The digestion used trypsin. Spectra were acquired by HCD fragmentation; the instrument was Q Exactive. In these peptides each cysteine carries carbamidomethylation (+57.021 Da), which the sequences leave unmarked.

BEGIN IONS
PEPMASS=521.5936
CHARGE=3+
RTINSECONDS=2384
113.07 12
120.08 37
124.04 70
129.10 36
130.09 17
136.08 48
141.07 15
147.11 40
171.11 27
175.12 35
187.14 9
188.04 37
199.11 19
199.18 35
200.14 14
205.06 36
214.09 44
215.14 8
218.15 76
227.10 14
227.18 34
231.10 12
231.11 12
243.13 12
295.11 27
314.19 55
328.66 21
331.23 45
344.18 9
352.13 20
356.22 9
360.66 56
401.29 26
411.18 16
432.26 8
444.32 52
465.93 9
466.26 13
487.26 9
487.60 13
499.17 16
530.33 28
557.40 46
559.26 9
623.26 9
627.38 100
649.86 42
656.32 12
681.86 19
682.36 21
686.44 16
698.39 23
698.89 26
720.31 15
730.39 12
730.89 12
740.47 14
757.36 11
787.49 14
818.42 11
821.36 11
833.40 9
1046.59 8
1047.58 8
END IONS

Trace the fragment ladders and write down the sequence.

The 3+ precursor at m/z 521.5936 corresponds to a neutral mass of 1561.759 Da.

y ions: C-terminus first, starting mass water plus a proton (19.018):
y1 147.11: +128.09 = K
y2 218.15: +71.04 = A
y3 331.23: +113.08 = L/I
y4 444.32: +113.09 = L/I
y5 557.40: +113.08 = L/I
y6 686.44: +129.04 = E
y7 787.49: +101.05 = T
End of the y ladder to MH+: 775.28 = an unread stretch

Here is the b series, read from the N-terminus and starting from a proton (1.007):
b2 205.06: +204.05 = perhaps G + M(+15.99) (order unknown)
b3 352.13: +147.07 = F
b4 499.17: +147.04 = M(+15.99)

Between the cleavages of b 499.17 and y 787.49, by the precursor mass: 277.11 = perhaps N + Y (order unknown)

From these steps alone: <gap 204.05>FM[Oxidation]<gap 277.11>TELLLAK. Read L as L or I.

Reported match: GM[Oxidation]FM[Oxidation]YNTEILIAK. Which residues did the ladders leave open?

204.05 Da is GM[Oxidation], whose residues add up to 204.057.
277.11 Da is YN, whose residues add up to 277.106.
Peptide mass: 1561.752 Da (calculated).

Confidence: 99%
Fragment assignments: 120.08 is immonium F; 129.10 is y1-H2O; 130.09 is y1-NH3; 136.08 is immonium Y; 141.07 is b2-CH4SO; 147.11 is y1; 200.14 is y2-H2O; 205.06 is b2; 218.15 is y2; 331.23 is y3; 344.18 is internal TEI; 352.13 is b3; 356.22 is internal EIL; 444.32 is y4; 499.17 is b4; 557.40 is y5; 686.44 is y6; 787.49 is y7; 1046.59 is y9-H2O; 1047.58 is y9-NH3